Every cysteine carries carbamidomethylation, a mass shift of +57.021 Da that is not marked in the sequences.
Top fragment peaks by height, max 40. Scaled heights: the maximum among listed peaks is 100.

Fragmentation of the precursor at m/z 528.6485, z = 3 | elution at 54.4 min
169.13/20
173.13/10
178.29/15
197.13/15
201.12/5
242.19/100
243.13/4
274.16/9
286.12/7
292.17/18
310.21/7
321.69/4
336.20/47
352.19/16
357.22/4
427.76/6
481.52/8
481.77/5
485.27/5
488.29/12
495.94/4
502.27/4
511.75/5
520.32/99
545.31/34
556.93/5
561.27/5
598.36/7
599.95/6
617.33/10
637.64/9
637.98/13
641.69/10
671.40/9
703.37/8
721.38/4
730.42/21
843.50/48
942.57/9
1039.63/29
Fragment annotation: {"617.33": "y5", "730.42": "y6 +I", "843.50": "y7 +L", "942.57": "y8 +V", "242.19": "a3"}
Best candidate: AVVVLCVLIVQSQR (90%)
Modifications: only the fixed ones; Mass error: +0.5 ppm; Explained intensity: 29%; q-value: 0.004; From protein: Galactofuranose transporter permease protein YtfT (ytfT, P39328); Protein positions: 314-327; Organism: Escherichia coli; Order taken from the database: A1-C6, V10-R14

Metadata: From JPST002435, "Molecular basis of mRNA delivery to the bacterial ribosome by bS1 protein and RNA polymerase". Sample source (organism): Escherichia coli. Sample details: fraction: peptide SEC fraction 9. The enzyme used for digestion was trypsin. Fragmentation by HCD; spectra measured on Orbitrap Fusion Lumos.